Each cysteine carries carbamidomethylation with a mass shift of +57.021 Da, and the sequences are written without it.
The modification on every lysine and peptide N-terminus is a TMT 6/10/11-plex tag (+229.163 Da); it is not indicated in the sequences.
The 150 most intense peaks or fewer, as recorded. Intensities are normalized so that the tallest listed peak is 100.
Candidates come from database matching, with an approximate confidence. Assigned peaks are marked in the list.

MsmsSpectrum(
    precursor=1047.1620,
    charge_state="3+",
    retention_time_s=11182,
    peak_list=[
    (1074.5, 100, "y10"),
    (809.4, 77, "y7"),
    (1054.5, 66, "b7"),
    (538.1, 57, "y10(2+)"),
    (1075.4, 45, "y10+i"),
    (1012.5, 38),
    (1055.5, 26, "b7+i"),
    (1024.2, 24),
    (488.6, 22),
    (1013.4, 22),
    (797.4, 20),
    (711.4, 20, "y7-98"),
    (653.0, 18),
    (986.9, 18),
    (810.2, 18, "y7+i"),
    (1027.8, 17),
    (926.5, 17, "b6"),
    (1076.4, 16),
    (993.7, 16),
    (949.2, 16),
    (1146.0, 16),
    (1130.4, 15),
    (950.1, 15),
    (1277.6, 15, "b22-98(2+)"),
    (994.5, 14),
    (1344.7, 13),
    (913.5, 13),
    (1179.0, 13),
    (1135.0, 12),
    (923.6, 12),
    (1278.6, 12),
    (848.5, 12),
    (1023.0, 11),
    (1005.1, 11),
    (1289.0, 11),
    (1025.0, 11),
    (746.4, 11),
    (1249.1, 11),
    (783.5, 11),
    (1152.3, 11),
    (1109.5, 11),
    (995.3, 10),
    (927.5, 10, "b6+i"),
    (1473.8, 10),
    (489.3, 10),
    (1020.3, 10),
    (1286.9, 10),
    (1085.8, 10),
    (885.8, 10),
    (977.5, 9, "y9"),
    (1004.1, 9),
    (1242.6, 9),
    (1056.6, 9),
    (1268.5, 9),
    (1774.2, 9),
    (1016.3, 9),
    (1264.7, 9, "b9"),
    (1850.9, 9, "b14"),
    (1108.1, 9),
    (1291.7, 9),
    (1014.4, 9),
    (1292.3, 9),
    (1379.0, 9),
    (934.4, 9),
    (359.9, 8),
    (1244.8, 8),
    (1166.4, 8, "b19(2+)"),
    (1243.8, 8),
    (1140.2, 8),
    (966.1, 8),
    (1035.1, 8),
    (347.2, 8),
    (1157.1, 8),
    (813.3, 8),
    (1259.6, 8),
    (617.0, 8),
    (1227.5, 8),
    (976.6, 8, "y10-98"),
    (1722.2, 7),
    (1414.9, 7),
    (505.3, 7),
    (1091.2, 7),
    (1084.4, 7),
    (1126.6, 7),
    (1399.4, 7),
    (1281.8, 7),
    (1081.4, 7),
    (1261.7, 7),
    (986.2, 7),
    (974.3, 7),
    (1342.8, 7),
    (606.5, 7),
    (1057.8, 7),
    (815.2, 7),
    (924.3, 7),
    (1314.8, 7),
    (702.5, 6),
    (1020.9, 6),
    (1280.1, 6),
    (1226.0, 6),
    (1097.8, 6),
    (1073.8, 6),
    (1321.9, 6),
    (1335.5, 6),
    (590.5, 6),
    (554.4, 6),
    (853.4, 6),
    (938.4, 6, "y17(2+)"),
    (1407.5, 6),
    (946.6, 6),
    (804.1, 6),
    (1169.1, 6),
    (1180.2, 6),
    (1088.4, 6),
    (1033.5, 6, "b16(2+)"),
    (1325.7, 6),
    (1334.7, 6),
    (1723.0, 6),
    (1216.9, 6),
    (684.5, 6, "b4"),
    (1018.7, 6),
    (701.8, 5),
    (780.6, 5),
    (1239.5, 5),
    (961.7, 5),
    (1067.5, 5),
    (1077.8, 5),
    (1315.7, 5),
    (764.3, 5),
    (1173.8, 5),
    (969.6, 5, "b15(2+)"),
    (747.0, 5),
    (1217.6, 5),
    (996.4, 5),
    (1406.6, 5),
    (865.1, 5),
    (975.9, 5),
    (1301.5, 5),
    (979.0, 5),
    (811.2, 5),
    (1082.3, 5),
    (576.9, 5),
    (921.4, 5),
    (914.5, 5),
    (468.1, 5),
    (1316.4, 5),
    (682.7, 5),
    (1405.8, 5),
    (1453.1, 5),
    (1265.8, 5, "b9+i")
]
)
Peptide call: DPLEEIQPLNDLDESQPPAPGS[+79.9663]PESR (fairly confident); or DPLEEIQPLNDLDESQPPAPGSPES[+79.9663]R (doubtful)
Calculated mass: 3138.4597 Da
Precursor mass error: +1.4 ppm
Intensity explained: 31%
Bond coverage: 9 of 25
Protein: Microtubule-associated serine/threonine-protein kinase 3 (Mast3, Q3U214)
Protein positions: 349-374
Order taken from the database: D1-E4, E5-I6, P8-L9, N10-E14, P18-A19, P20-R26

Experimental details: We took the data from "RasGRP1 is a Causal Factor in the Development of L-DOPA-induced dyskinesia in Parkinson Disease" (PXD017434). Source organism: Mus musculus. Conditions of this sample: material: striatum; treatment: L-DOPA; extract: phosphopeptide enrichment (Fe-NTA). Digestion enzyme: trypsin. Fragment spectra were generated by CID and measured on Orbitrap Fusion. Fragment m/z values are accurate only to about 0.5.